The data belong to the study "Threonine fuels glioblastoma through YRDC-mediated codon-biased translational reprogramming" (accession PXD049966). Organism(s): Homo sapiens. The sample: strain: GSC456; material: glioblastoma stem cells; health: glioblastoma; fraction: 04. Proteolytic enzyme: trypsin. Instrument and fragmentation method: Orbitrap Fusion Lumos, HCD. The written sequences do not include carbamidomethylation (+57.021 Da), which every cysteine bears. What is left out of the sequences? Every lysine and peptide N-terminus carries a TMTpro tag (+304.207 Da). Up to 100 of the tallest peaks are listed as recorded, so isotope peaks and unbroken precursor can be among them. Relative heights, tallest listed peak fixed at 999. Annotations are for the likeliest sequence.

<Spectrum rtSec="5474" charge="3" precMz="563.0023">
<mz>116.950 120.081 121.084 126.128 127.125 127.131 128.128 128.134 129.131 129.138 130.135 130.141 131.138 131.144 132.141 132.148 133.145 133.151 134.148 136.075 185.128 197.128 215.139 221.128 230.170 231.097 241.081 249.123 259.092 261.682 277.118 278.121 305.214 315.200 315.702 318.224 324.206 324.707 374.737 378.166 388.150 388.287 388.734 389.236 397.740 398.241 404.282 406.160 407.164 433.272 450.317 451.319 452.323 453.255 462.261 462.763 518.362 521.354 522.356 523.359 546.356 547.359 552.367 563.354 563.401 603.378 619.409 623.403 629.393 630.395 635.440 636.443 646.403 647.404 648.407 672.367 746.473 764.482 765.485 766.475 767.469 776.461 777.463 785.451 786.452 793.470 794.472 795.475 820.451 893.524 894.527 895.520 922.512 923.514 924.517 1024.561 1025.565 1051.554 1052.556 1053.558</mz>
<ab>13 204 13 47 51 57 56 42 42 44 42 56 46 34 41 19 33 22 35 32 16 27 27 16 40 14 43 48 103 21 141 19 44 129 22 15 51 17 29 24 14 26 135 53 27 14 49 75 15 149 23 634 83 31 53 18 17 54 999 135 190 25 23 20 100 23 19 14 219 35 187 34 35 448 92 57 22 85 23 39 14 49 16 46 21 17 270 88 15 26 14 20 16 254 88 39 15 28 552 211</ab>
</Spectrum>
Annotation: 451.319 = y1 | 522.356 = y2 | 261.682 = y2^2+ | 635.440 = y3 | 318.224 = y3^2+ | 764.482 = y4 | 893.524 = y5 | 433.272 = b1 | 546.356 = b2 | 647.404 = b3 | 794.472 = b4 | 923.514 = b5 | 1052.556 = b6 | 746.473 = y4-H2O | 629.393 = b3-H2O | 776.461 = b4-H2O | 518.362 = a2 | 619.409 = a3 | 766.475 = a4 | 895.520 = a5 | 1024.561 = a6 | 185.128 = internal IA | 197.128 = internal LT-H2O | 215.139 = internal LT | 221.128 = internal TF-CO | 231.097 = internal EE-CO | 241.081 = internal EE-H2O | 249.123 = internal TF | 259.092 = internal EE | 277.118 = internal FE | 378.166 = internal TFE | 388.150 = internal FEE-H2O | 406.160 = internal FEE | 120.081 = Imm-F | 305.214 = intact tag | 126.128 = reporter | 127.125 = reporter | 127.131 = reporter | 128.128 = reporter | 128.134 = reporter | 129.131 = reporter | 129.138 = reporter | 130.135 = reporter | 130.141 = reporter | 131.138 = reporter | 131.144 = reporter | 132.141 = reporter | 132.148 = reporter | 133.145 = reporter | 133.151 = reporter | 134.148 = reporter | 121.084 = Imm-F 13C | 278.121 = internal FE 13C | 407.164 = internal FEE 13C | 452.323 = y1 13C | 523.359 = y2 13C | 547.359 = b2 13C | 630.395 = b3-H2O 13C | 636.443 = y3 13C | 648.407 = b3 13C | 765.485 = y4 13C | 777.463 = b4-H2O 13C | 795.475 = b4 13C | 894.527 = y5 13C | 924.517 = b5 13C | 1025.565 = a6 13C | 1053.558 = b6 13C
Interpretation: QLTFEEIAK
Certainty: 0.99
Alternatives: none close
Molecular formula: C65[13C]14H129N13[15N]4O22; Calculated mass: 1685.9849 Da; Matched intensity: 84%; Cleavages seen: 8 of 8; From protein: 26S proteasome non-ATPase regulatory subunit 13 (PSMD13, Q9UNM6); Organism: Homo sapiens; Order taken from the database: none